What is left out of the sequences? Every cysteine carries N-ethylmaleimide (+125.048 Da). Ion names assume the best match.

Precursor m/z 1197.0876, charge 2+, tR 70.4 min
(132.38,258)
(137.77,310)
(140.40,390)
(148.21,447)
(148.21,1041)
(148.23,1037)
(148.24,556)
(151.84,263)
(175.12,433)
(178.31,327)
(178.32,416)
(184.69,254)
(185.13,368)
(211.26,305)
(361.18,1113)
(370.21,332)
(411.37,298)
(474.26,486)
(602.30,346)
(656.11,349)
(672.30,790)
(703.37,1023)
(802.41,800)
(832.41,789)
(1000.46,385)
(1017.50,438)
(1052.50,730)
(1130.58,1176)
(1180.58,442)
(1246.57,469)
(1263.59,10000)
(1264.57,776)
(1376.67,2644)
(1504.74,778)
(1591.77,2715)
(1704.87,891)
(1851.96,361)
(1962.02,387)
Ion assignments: y1 +R (175.12), y3 +GE (361.18), y4 +I (474.26), y6 +TQ (703.37), y7 +E (832.41), y9 +GY (1052.50), y11 +PN (1263.59), y12 +L (1376.67), y13 +Q (1504.74), y14 +S (1591.77), y15 +I (1704.87), b2 +LA (185.13), b4 +NA (370.21), b8 (802.41), b10 +SQ (1017.50), b11 +L (1130.58), y11-NH3 (1246.57), b7-NH3 (672.30), b10-NH3 (1000.46)
Suggested sequence: LANADGFISQLPNGYETQIGER, high
Mods: none
Chemical formula: C104H161N29O36
Monoisotopic mass: 2392.1659 Da
Precursor error: -2.2 ppm
Matched intensity: 75%
Cleavages seen: 13 of 21
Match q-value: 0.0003
Measured neutral mass: 2392.161 Da

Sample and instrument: Species in the dataset: Yarrowia lipolytica and Rhodotorula toruloides. Recorded for this sample: strain: IFO0880; material: cells; method: label-free data-dependent acquisition, Orbitrap Fusion Lumos. Protein digestion was performed with trypsin. Fragmented using HCD.